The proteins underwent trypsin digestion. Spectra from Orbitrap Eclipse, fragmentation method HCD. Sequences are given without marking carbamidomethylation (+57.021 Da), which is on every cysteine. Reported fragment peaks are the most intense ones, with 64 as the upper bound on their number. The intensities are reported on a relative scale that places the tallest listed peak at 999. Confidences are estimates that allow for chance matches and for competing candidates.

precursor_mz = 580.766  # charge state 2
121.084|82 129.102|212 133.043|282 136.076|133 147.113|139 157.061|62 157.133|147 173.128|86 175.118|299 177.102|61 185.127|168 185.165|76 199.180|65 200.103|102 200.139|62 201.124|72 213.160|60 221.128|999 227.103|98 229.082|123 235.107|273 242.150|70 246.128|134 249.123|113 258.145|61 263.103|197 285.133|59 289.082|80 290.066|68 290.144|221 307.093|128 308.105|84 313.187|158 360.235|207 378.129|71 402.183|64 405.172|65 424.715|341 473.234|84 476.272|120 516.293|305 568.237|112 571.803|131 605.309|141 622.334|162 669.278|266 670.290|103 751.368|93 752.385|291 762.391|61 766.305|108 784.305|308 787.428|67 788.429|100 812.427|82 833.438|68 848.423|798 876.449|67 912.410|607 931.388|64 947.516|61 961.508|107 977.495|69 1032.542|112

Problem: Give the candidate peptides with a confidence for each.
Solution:
* TFCFESLEK	99%

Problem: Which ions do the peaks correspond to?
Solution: 129.102: y(1)-H2O; 133.043: imm C(cam); 147.113: y(1); 221.128: a(2); 249.123: b(2); 258.145: y(2)-H2O; 476.272: y(4); 605.309: y(5); 752.385: y(6); 912.410: y(7)

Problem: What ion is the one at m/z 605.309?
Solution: The peak at m/z 605.309 belongs to y(5), i.e. the last 5 residues (ESLEK), charge 1+.

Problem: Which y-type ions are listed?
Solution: y1, y4, y5, y6 and y7.

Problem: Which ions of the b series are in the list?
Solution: b2.

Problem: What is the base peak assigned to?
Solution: The peak at m/z 221.128 is the ion a(2), which here means the first 2 residues (TF), charge 1+, minus CO.